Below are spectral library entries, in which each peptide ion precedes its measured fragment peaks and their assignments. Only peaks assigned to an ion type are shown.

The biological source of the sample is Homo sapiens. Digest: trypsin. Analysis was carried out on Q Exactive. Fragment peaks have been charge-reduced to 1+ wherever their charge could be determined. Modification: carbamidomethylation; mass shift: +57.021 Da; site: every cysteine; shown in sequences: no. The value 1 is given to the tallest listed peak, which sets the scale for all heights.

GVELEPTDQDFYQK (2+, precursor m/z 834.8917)
x=101.071 y=0.07 imm Q
x=102.055 y=0.20 imm E
x=120.081 y=0.09 imm F
x=129.102 y=0.57 a2
x=130.086 y=0.07 y1-NH3
x=136.076 y=0.14 imm Y
x=147.112 y=0.16 y1
x=157.097 y=0.46 b2
x=215.139 y=0.11 int(EL-CO)
x=225.122 y=0.08 int(EL-H2O)
x=243.133 y=0.12 int(EL)
x=258.144 y=0.08 a3
x=286.139 y=0.46 b3
x=438.233 y=0.08 y3
x=442.191 y=0.09 int(PTDQ)
x=557.220 y=0.13 int(PTDQD)
x=585.301 y=0.16 y4
x=828.390 y=0.06 y6
x=943.404 y=0.07 y7
x=1141.513 y=1.00 y9
x=1252.533 y=0.04 y10-H2O
x=1270.546 y=0.06 y10
Match confidence: almost certain, 99%